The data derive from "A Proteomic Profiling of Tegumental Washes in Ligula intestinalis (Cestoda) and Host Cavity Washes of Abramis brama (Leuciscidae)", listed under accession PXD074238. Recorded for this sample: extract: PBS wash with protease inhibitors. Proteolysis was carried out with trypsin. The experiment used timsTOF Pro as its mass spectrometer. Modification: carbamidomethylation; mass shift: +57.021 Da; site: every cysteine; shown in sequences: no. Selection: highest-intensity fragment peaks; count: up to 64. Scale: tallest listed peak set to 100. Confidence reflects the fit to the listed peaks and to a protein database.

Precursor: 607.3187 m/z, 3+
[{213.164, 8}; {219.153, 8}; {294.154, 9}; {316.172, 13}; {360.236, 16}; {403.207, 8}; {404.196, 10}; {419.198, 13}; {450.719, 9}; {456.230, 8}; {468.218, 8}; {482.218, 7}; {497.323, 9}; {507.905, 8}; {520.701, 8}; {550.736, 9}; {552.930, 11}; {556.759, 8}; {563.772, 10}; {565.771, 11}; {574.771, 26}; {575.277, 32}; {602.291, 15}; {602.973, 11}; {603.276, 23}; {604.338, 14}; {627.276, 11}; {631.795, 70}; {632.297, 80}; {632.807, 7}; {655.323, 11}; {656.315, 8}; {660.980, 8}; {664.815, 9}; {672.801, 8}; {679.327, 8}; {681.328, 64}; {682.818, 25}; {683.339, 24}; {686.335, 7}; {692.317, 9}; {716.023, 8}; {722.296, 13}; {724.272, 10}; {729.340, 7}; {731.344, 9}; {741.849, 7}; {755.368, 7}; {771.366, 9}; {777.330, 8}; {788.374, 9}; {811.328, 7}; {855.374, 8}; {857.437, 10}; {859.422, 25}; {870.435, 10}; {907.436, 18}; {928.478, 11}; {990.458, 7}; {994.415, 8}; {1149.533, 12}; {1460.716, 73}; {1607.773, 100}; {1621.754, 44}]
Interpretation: IVFVVGGPGSGKGTQCEK 90%
PTMs: only the fixed ones
Formula: C79H130N22O25S
Matched intensity: 47%
Backbone bonds with an ion: 7 of 17
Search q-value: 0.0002
Residues the ladder does not order: I1-V2, P8-S10, G11-K18
Labelled peaks: 213.164 is b2, 565.771 is y11-H2O++, 574.771 is y11++, 575.277 is y11++ iso1, 603.276 is y12++, 631.795 is y13++, 632.297 is y13++ iso1, 681.328 is y14++, 907.436 is y8, 1460.716 is y15, 1607.773 is y16